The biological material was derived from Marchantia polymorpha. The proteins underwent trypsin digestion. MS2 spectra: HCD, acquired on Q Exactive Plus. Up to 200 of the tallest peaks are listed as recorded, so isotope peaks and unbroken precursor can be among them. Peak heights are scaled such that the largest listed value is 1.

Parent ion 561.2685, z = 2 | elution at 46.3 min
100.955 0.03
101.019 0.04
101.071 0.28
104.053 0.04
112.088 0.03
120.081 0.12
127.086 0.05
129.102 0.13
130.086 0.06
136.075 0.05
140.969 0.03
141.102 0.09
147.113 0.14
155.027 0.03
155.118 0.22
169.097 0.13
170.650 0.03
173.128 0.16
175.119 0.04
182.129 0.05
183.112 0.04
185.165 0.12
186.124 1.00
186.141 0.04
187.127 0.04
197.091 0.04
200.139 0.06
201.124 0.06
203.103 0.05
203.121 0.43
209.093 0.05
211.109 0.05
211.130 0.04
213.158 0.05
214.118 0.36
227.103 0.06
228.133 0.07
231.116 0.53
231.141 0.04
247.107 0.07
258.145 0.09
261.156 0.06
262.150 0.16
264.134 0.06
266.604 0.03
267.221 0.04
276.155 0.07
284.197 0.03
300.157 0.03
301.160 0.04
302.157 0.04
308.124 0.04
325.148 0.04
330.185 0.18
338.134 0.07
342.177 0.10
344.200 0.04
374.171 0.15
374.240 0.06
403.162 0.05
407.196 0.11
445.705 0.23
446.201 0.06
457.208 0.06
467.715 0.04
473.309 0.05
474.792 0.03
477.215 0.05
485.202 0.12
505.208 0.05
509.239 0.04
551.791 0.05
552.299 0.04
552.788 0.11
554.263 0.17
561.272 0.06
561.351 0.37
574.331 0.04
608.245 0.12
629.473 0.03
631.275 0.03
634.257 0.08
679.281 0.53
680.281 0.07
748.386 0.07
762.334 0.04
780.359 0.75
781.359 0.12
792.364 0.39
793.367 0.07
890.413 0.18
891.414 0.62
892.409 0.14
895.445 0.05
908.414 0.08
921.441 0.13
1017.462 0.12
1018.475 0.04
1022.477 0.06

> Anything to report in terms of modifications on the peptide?
No modification to report.

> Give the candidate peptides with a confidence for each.
NVQPEFMEK (firm)

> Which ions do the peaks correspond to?
* 101.071 = immonium Q
* 104.053 = immonium M
* 120.081 = immonium F
* 129.102 = y1-H2O
* 130.086 = y1-NH3
* 147.113 = y1
* 186.124 = a2
* 187.127 = a2 M+1
* 197.091 = b2-NH3
* 214.118 = b2
* 258.145 = y2-H2O
* 276.155 = y2
* 325.148 = b3-NH3
* 342.177 = b3
* 374.171 = int(PEF)
* 407.196 = y3
* 445.705 = y7-H2O^2
* 446.201 = y7-NH3^2
* 505.208 = int(PEFM)
* 554.263 = y4
* 634.257 = int(PEFME)
* 780.359 = y6
* 781.359 = y6 M+1
* 890.413 = y7-H2O
* 908.414 = y7
Probable co-eluting peptide: VMVIAC(cam)ADSR, 2+, precursor 561.28. Ions: y1 175.119, b2 231.116, y2 262.150, b3 330.185, y5 608.245, y6 679.281, y7 792.364, y9 1022.477